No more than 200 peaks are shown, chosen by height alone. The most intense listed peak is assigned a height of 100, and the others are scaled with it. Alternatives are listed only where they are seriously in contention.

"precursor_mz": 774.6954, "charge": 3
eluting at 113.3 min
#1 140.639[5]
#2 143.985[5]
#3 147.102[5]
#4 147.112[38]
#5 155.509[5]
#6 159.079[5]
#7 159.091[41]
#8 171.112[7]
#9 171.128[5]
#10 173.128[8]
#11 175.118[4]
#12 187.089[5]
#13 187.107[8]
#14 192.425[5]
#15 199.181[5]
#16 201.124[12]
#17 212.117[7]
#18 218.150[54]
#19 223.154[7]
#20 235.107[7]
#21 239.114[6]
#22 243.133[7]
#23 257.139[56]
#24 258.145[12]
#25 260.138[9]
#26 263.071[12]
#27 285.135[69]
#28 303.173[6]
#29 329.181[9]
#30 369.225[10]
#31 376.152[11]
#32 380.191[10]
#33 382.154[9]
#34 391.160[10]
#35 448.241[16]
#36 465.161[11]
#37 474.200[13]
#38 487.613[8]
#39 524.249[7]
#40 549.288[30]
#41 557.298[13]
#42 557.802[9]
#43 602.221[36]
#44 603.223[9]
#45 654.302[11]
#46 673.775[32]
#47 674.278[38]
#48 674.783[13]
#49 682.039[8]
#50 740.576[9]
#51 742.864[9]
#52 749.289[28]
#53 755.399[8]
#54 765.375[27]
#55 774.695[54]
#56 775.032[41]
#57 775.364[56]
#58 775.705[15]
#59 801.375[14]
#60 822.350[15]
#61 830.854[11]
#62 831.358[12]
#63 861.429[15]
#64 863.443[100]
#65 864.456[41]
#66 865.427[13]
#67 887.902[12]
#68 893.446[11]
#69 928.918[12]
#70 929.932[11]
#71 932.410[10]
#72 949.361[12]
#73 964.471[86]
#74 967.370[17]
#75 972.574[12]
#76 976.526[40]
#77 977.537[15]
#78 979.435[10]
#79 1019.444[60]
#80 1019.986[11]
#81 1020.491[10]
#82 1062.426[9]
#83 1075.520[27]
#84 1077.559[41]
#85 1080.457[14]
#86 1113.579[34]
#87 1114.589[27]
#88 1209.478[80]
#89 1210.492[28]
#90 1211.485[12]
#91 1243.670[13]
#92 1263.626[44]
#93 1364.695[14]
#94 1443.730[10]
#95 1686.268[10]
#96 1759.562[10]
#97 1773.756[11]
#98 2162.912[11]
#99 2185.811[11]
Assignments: y_1 (147.112); y_2-NH3 (201.124); y_2 (218.150); int LE (243.133); a_2 (257.139); a_2 isotope (258.145); b_2 (285.135); y_3-H2O (329.181); y_7-NH3++ (380.191); b_3-H2O (382.154); y_4 (448.241); int FDSD (465.161); y_5 (549.288); y_10++ (557.298); y_10++ isotope (557.802); b_5 (602.221); b_5 isotope (603.223); b_11++ (673.775); b_11++ isotope (674.278); b_11++ 2nd isotope (674.783); b_6 (749.289); precursor+++ (774.695); precursor+++ isotope (775.032); precursor+++ 2nd isotope (775.364); precursor+++ 3rd isotope (775.705); b_14-NH3++ (822.350); b_14++ (830.854); b_14++ isotope (831.358); y_8 (863.443); b_16-H2O++ (928.918); b_8-H2O (949.361); b_8 (967.370); y_9 (976.526); y_9 isotope (977.537); b_17-H2O++ (979.435); b_9-H2O (1062.426); b_9 (1080.457); y_10 (1113.579); y_10 isotope (1114.589); b_10 (1209.478); b_10 isotope (1210.492)
Putative peptide: HFDSDFMSLEHISNITTEAK
Match probability: 0.99
Molecular formula: C101H152N26O35S
Precursor mass error: +0.4 ppm
Explained intensity: 57%
Bond coverage: 13 of 19
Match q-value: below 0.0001
Taxon: Bdellovibrio bacteriovorus
Neutral mass: 2321.064 Da
Order not fixed by the main ion series: H1-F2, D3-D5, M7-S8, S13-N14, T17-E18

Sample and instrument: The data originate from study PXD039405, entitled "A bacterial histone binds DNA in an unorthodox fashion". Sample conditions: organism: Bdellovibrio bacteriovorus; material: cells; extract: whole cell extract; method: Q Exactive, HCD, 120 min gradient. Digestion was done with trypsin. Fragmentation mode: HCD.